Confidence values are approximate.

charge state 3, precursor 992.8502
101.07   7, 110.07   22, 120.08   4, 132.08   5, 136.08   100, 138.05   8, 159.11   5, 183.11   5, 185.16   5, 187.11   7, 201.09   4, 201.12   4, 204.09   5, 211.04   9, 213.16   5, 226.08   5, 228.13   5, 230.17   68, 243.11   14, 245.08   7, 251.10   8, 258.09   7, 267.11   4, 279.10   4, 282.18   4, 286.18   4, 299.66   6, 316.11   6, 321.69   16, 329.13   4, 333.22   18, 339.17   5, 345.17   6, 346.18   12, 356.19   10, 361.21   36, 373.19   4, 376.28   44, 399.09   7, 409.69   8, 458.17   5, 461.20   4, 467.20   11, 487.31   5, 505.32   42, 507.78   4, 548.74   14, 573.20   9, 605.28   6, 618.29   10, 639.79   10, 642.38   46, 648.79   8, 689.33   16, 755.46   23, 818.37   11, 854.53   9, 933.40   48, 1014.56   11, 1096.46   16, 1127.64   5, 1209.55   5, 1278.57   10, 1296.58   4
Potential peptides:
1. [TMT6plex]-MPC[Carbamidomethyl]AEDYLSVVLNQLC[Carbamidomethyl]VLHEK[TMT6plex] - 99%
Modified residues: a TMT 6/10/11-plex tag on the N-terminus, carbamidomethylation on C3, carbamidomethylation on C16 and a TMT 6/10/11-plex tag on K21
Calculated mass: 2975.5325 Da
Precursor error: -1.2 ppm
Intensity explained: 84%
Precursor neutral mass: 2975.529 Da
Residues whose order the peaks leave open: P2-C3, V10-Q14
Peak identities: {"y(1)": 376.28, "y(2)": 505.32, "y(3)": 642.38, "y(3)^2": 321.69, "y(4)": 755.46, "y(5)": 854.53, "y(6)": 1014.56, "y(6)^2": 507.78, "y(7)": 1127.64, "b(1)": 361.21, "b(3)": 618.29, "b(4)": 689.33, "b(5)": 818.37, "b(6)": 933.40, "b(7)": 1096.46, "b(8)": 1209.55, "b(9)": 1296.58, "y(2)-18": 487.31, "b(9)-18": 1278.57, "a(1)": 333.22, "internal SV-28": 159.11, "internal LS-18": 183.11, "internal VL-28": 185.16, "internal SV": 187.11, "internal AE": 201.09, "internal LS": 201.12, "internal VL": 213.16, "internal LN": 228.13, "internal NQ": 243.11, "internal ED": 245.08, "internal DY-28": 251.10, "internal PC[Carbamidomethyl]": 258.09, "internal HE": 267.11, "internal DY": 279.10, "internal SVV": 286.18, "internal AED": 316.11, "internal PC[Carbamidomethyl]A": 329.13, "internal LNQ": 356.19, "internal LC[Carbamidomethyl]V": 373.19, "internal PC[Carbamidomethyl]AE": 458.17, "internal PC[Carbamidomethyl]AED": 573.20, "Imm-Q": 101.07, "Imm-H": 110.07, "Imm-Y": 136.08, "whole tag": 230.17}

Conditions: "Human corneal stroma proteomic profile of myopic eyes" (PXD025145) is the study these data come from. Biological source: Homo sapiens. Cross-sectional case-control study comparing the corneal stroma proteome of eyes with low versus high myopia, using lenticules removed during small incision lenticule extraction surgery. Nine eyes per group were pooled into three mixtures per group, labelled with TMT and analysed together in one multiplex split into fractions; key proteins were validated by PRM. Sample conditions: run type: fraction series; material: corneal stroma tissue (surgical lenticule); clinical group: myopia; tmt channels: low myopia (3 pools) and high myopia (3 pools); fraction: fraction 14. Digestion enzyme: trypsin. Instrument: Q Exactive; fragmentation: HCD.